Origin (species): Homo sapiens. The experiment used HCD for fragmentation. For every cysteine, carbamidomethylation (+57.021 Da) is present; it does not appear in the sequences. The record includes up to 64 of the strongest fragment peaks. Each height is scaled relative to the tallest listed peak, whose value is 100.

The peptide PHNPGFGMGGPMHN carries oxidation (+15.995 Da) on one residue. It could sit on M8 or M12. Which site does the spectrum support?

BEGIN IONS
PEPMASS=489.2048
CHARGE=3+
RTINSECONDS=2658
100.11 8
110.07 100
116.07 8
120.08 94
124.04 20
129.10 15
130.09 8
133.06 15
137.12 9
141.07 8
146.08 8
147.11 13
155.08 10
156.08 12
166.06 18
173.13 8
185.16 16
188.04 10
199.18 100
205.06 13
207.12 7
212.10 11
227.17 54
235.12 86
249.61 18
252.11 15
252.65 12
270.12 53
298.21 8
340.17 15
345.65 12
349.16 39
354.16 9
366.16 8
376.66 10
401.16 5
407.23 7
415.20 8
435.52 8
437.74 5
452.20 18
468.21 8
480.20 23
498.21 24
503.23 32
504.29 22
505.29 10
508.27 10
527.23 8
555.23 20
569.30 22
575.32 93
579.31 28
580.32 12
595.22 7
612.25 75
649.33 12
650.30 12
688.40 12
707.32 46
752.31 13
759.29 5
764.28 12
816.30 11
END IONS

ion(s): y4 at 498.21, y5 at 555.23 and y6 at 612.25 | fits: M8 | does not fit: M12. Localized to M8: PHNPGFGM[+15.9949]GGPMHN.

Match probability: 99%
Fragment assignments: {"133.06": "y1", "270.12": "y2", "401.16": "y3", "498.21": "y4", "249.61": "y4^2", "555.23": "y5", "612.25": "y6", "759.29": "y7", "816.30": "y8", "235.12": "b2", "349.16": "b3", "503.23": "b5", "650.30": "b6", "707.32": "b7", "354.16": "b7^2", "252.11": "y2-18", "480.20": "y4-18", "595.22": "y6-17", "752.31": "y8-64", "345.65": "b7-17^2", "207.12": "a2", "155.08": "PG internal", "205.06": "GM[+15.9949] internal", "212.10": "NP internal", "366.16": "PMH internal", "110.07": "Imm-H", "120.08": "Imm-F"}